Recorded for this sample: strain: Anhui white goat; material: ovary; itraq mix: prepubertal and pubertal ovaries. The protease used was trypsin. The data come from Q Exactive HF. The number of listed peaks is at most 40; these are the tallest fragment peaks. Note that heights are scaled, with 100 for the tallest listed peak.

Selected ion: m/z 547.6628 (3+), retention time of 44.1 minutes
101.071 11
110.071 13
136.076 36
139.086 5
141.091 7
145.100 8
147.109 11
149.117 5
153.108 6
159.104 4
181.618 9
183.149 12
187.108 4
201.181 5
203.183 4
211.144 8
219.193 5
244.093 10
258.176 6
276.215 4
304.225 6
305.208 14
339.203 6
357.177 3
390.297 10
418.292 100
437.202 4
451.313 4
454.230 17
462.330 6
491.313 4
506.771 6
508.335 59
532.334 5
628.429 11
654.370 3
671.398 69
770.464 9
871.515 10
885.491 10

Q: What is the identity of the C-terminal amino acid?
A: Lysine (K).

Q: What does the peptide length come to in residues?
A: A total of 9 residues.

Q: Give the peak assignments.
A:
451.313 y(1)
508.335 y(2)
671.398 y(3)
770.464 y(4)
418.292 b(1)
871.515 b(5)
491.313 y(2)-NH3
654.370 y(3)-NH3
390.297 a(1)
357.177 LQD internal
101.071 Q immonium
136.076 Y immonium
305.208 whole tag

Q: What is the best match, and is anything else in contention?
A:
1) [+304.2054]-ILQDPVYGK[+304.2054]	98%

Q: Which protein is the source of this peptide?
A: Vacuolar protein sorting-associated protein 8 homolog (A0A8C2PCZ6), residues 1193 to 1201; number of other genes with the same peptide: 3.

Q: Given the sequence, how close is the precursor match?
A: The m/z should be 547.6659 in theory, so the error is -5.7 ppm.

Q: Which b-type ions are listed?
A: b1 and b5.